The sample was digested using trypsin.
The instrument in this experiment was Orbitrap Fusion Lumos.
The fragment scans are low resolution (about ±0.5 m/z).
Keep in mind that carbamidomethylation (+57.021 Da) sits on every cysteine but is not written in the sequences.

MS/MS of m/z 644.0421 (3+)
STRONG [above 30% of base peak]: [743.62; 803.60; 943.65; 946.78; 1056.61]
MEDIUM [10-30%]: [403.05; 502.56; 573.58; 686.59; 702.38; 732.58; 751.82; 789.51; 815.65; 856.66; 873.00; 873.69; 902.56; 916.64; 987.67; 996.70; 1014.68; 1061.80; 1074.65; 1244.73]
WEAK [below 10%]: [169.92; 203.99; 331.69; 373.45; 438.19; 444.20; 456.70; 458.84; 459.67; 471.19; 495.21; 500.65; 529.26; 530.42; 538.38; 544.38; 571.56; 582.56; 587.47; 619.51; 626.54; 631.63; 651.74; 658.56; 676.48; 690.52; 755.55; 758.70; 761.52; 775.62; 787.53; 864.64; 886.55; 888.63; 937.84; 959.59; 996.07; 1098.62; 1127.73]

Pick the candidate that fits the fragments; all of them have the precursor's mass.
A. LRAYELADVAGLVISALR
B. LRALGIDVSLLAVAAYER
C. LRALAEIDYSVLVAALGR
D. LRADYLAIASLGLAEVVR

Answer: D (LRADYLAIASLGLAEVVR).

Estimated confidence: 99%
Peak annotations:
ion	m/z
y3	373.45
b8++	458.84
y4	502.56
y5	573.58
b5	619.51
y6	686.59
b6	732.58
y7	743.62
b7	803.60
y8	856.66
b8	916.64
y9	943.65
b9	987.67
y10-H2O	996.70
y10	1014.68
b10-H2O	1056.61
b10	1074.65
y11	1127.73
b12	1244.73